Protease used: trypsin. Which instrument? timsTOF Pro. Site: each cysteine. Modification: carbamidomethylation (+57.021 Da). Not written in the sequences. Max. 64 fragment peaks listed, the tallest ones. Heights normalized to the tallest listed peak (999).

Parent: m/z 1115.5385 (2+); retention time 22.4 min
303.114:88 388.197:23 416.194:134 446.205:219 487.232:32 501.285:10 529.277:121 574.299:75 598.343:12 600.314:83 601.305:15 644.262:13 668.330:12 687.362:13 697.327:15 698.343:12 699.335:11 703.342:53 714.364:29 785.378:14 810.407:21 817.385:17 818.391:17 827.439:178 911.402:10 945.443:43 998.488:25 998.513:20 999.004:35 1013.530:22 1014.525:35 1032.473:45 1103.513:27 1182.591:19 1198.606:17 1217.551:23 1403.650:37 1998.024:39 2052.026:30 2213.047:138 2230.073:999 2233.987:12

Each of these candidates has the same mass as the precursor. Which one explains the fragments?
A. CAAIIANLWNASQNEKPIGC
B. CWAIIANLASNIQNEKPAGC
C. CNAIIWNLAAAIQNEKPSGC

CAAIIANLWNASQNEKPIGC, candidate A. Matches among the b and y ions: 18 for A, 3 for B and 4 for C.

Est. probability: 99%
Fragment matches: 446.205 -> y4 | 574.299 -> y5 | 703.342 -> y6 | 817.385 -> y7 | 945.443 -> y8 | 1032.473 -> y9 | 1103.513 -> y10 | 1217.551 -> y11 | 1403.650 -> y12 | 303.114 -> b3 | 416.194 -> b4 | 529.277 -> b5 | 600.314 -> b6 | 714.364 -> b7 | 827.439 -> b8 | 1013.530 -> b9 | 1198.606 -> b11 | 2052.026 -> b19 | 697.327 -> b7-NH3 | 810.407 -> b8-NH3 | 388.197 -> a4 | 501.285 -> a5 | 2230.073 -> prec | 818.391 -> y7 M+1